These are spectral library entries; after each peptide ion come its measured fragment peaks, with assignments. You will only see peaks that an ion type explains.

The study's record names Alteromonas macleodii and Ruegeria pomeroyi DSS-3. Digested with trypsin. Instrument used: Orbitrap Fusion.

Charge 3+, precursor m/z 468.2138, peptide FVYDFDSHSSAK
(993.426, 28) [y9] (878.400, 31) [y8] (731.330, 26) [y7] (616.304, 27) [y6] (578.749, 7) [y10 2+] (529.275, 11) [y5]
(497.217, 11) [y9 2+] (439.704, 11) [y8 2+] (392.213, 21) [y4] (308.655, 7) [y6 2+] (305.181, 9) [y3] (247.144, 14) [b2]
(219.149, 100) [a2] (218.150, 6) [y2] (201.123, 12) [y2-NH3]
How sure: 99%

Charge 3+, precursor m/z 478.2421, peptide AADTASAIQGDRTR
(986.500, 6) [y9-NH3] (899.468, 3) [y8-NH3] (828.430, 9) [y7-NH3] (715.346, 18) [y6-NH3] (714.362, 3) [y6-H2O] (681.342, 26) [y13 2+]
(672.341, 9) [y13-H2O 2+] (645.823, 100) [y12 2+] (636.816, 30) [y12-H2O 2+] (588.308, 71) [y11 2+] (587.291, 14) [y5-NH3] (586.305, 6) [y5-H2O]
(579.300, 9) [y11-H2O 2+] (537.787, 57) [y10 2+] (529.279, 6) [y4-H2O] (528.782, 3) [y10-H2O 2+] (502.268, 69) [y9 2+] (493.756, 3) [y9-NH3 2+]
(458.753, 12) [y8 2+] (432.268, 20) [y3] (423.235, 9) [y7 2+] (415.242, 5) [y3-NH3] (366.691, 6) [y6 2+] (359.155, 5) [b4]
(341.145, 5) [b4-H2O] (288.119, 8) [int(ADT)] (276.165, 8) [y2] (270.108, 15) [int(ADT-H2O)] (258.108, 17) [b3] (217.082, 17) [int(DT)]
(216.637, 6) [y3 2+] (199.071, 13) [int(DT-H2O)] (189.087, 13) [int(DT-CO)] (175.119, 28) [y1] (173.092, 7) [int(TA)] (159.076, 8) [int(AS)]
(158.092, 3) [y1-NH3]
How sure: 99%

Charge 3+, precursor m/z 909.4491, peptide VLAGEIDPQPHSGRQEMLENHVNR
(1257.604, 20) [y22 2+] (1227.610, 4) [b12-NH3] (1222.088, 9) [y21 2+] (1213.558, 2) [y21-NH3 2+] (1193.573, 3) [y20 2+] (1129.046, 9) [y19 2+]
(1072.507, 12) [y18 2+] (1063.996, 3) [y18-NH3 2+] (1014.992, 100) [y17 2+] (1012.503, 2) [y8] (1006.480, 11) [y17-NH3 2+] (1005.995, 3) [y17-H2O 2+]
(966.461, 2) [y16 2+] (902.436, 23) [y15 2+] (893.922, 5) [y15-NH3 2+] (853.907, 2) [y14 2+] (839.071, 5) [y22 3+ iso1] (838.734, 3) [y22 3+]
(785.379, 5) [y13 2+] (768.371, 2) [y6] (741.865, 3) [y12 2+] (698.373, 3) [b7] (639.332, 5) [y5] (525.289, 2) [y4]
(470.261, 7) [b5] (442.266, 4) [a5] (415.183, 3) [int(GEID)] (371.192, 8) [int(LAGE)] (357.174, 4) [int(LEN)] (341.218, 2) [b4]
(300.154, 3) [int(GEI)] (289.162, 2) [y2] (284.197, 4) [b3] (258.107, 10) [int(QE)] (242.150, 2) [int(LAG)] (226.118, 5) [int(PQ)]
(213.160, 26) [b2] (187.071, 4) [int(GE)] (185.165, 32) [a2] (185.130, 2) [int(LA)] (175.119, 6) [y1]
How sure: 99%

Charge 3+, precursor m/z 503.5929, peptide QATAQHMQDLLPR
(1009.522, 30) [y8] (994.408, 9) [b9-NH3] (872.465, 85) [y7] (741.424, 84) [y6] (724.401, 24) [y6-NH3] (655.338, 11) [y11 2+]
(613.366, 65) [y5] (604.814, 18) [y10 2+] (560.787, 26) [y9-NH3 2+] (560.289, 26) [y9-H2O 2+] (512.192, 12) [int(HMQD)] (505.265, 47) [y8 2+]
(498.339, 100) [y4] (497.706, 8) [b9-NH3 2+] (497.589, 32) [prec-H2O 3+] (497.212, 18) [b9-H2O 2+] (482.235, 65) [b5-H2O] (438.208, 8) [int(TAQH)]
(385.255, 43) [y3] (375.133, 8) [int(MQD)] (357.177, 8) [int(QDL)] (354.177, 14) [b4-H2O] (310.150, 46) [b6-H2O 2+] (284.123, 23) [b3-NH3]
(283.141, 12) [b3-H2O] (272.172, 94) [y2] (269.106, 15) [int(HM)] (255.145, 50) [y2-NH3] (244.093, 13) [int(QD)] (200.103, 13) [b2]
(183.076, 22) [b2-NH3] (182.092, 21) [b2-H2O] (175.119, 56) [y1] (173.092, 15) [int(AT)] (172.108, 19) [a2] (158.092, 10) [y1-NH3]
(155.081, 49) [int(AT-H2O)]
How sure: 99%

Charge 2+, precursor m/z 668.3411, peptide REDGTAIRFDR
(1161.563, 12) [b10] (1144.543, 13) [b10-NH3] (1143.550, 8) [b10-H2O] (1046.542, 3) [b9] (935.513, 3) [y8] (917.493, 8) [y8-H2O]
(743.370, 3) [b7] (659.834, 100) [prec-NH3 2+] (659.335, 95) [prec-H2O 2+] (590.292, 11) [y10 2+] (581.286, 32) [b10 2+] (572.776, 5) [b10-NH3 2+]
(572.285, 3) [b10-H2O 2+] (532.285, 3) [int(IRFD)] (468.257, 3) [y8 2+] (459.250, 3) [y8-H2O 2+] (450.239, 2) [b8 2+] (401.177, 31) [b3]
(286.150, 5) [b2] (175.119, 67) [y1] (158.092, 4) [y1-NH3] (157.108, 4) [y1-H2O]
How sure: 99%